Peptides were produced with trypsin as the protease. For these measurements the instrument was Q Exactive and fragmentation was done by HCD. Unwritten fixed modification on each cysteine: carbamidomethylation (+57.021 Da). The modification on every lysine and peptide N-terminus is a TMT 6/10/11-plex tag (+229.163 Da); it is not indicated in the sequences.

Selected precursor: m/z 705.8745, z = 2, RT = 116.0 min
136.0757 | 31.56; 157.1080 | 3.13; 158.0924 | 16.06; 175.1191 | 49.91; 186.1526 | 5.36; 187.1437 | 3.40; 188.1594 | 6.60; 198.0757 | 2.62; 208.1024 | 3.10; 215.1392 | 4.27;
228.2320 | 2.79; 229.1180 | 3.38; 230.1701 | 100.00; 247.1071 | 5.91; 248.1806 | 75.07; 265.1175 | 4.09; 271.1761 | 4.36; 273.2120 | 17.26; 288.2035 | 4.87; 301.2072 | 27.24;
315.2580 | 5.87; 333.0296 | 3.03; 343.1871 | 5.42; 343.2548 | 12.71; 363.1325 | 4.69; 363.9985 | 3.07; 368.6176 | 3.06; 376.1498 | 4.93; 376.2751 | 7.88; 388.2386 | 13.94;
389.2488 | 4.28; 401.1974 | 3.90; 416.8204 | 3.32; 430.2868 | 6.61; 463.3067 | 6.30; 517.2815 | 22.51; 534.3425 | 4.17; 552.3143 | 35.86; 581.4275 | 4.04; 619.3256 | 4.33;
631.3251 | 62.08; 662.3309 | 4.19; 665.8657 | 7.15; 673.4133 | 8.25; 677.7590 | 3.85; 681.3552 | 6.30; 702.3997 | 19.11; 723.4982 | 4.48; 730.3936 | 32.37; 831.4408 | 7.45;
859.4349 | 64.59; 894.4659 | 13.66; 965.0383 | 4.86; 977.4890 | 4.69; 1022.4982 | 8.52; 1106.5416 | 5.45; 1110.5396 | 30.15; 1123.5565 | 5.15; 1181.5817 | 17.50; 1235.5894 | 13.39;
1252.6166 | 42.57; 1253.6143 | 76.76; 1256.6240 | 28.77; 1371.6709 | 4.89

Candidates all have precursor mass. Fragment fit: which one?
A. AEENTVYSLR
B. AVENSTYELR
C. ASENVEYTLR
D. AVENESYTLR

C; ASENVEYTLR.

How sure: 0.99
Peak identities:
175.12  y1
288.20  y2
389.25  y3
552.31  y4
681.36  y5
894.47  y7
1110.54  y9
301.21  b1
388.24  b2
517.28  b3
631.33  b4
730.39  b5
859.43  b6
1022.50  b7
157.11  y1-H2O
158.09  y1-NH3
271.18  y2-NH3
273.21  a1
702.40  a5
831.44  a6
187.14  internal-TL-CO
215.14  internal-TL
229.12  internal-VE
247.11  internal-YT-H2O
265.12  internal-YT
136.08  immonium Y
230.17  tag ion